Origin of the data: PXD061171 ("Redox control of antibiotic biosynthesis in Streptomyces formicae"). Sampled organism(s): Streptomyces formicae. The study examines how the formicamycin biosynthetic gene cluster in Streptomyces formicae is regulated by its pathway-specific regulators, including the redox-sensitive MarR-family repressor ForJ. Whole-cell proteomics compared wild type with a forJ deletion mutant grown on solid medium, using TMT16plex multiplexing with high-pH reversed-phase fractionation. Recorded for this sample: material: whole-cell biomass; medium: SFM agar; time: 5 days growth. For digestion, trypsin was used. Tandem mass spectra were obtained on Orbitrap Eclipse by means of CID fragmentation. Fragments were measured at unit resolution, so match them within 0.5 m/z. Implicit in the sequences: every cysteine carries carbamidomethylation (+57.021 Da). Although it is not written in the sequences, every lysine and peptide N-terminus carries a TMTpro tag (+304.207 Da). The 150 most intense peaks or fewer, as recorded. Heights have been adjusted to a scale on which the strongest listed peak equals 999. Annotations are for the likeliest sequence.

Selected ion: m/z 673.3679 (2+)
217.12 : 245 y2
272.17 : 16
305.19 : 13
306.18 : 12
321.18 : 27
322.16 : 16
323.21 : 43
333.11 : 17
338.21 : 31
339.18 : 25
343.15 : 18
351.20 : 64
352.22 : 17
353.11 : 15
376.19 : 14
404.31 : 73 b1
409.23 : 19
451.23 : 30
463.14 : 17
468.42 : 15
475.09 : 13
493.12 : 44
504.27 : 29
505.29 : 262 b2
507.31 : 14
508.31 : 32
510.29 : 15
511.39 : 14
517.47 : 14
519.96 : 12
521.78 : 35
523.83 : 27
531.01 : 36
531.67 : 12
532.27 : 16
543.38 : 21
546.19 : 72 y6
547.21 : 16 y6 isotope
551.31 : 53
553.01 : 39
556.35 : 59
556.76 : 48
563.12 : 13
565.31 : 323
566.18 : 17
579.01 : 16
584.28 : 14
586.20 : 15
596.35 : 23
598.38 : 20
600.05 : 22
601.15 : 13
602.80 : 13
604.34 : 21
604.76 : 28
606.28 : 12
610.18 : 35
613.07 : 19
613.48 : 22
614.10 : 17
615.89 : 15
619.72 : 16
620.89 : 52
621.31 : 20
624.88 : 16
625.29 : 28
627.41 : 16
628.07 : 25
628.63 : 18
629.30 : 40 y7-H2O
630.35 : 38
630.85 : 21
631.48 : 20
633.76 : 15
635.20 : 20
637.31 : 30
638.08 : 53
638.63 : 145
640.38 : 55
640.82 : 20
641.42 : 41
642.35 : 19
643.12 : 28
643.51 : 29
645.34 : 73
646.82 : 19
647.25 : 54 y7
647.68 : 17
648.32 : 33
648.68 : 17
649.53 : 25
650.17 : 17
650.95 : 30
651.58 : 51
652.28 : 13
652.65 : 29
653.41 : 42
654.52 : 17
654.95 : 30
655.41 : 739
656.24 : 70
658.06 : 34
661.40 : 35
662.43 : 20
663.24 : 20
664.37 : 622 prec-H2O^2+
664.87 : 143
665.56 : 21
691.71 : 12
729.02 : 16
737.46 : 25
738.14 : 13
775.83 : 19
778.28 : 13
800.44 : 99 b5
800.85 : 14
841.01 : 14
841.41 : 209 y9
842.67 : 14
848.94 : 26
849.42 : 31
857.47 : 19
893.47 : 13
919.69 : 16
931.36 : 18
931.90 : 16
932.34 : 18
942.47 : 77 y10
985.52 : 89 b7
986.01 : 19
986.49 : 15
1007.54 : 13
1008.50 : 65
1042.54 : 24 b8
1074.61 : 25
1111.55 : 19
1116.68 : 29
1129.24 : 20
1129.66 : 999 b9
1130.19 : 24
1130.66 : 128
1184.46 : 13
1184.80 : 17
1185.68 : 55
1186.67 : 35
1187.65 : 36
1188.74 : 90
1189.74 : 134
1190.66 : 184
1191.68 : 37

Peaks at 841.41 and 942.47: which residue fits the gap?
The gap amounts to 101.06; the matching residue is threonine (T) at residue mass 101.05.

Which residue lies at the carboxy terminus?
Threonine (T).

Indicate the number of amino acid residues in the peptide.
11 amino acid residues.

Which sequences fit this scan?
VTPPTGQGSPT (near certain, 99%)

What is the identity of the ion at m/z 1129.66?
m/z 1129.66 is b9: the first 9 residues (VTPPTGQGS), charge 1+.

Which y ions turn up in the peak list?
y2, y6, y7, y9 and y10.

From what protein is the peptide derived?
Amine oxidase (KY5_6313, A0A291QHY4), residues 276 to 286.